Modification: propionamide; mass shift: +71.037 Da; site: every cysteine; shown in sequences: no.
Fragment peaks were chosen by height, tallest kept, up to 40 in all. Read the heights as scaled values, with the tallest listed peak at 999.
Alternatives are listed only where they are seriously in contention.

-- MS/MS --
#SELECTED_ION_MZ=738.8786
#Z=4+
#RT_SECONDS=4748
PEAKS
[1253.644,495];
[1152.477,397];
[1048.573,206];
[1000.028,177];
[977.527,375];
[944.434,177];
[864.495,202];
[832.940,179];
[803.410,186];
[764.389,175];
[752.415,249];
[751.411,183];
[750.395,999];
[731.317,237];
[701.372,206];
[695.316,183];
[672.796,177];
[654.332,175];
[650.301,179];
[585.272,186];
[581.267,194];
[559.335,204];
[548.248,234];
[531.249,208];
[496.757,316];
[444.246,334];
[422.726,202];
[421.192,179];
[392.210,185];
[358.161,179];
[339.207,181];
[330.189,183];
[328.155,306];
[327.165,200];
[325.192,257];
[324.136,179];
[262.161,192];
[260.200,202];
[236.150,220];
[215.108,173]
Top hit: QQPTQFINPETPGYVGFANLPNQVHR
Conf.: low
Explained peaks: y6 at 750.40; y8 at 977.53; y9 at 1048.57

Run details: The sample under study is from Homo sapiens. Sample details: material: cerebral cortex; clinical group: Alzheimer disease; extract: sarkosyl-insoluble fraction. The proteins had been digested by trypsin. Source instrument: timsTOF Pro.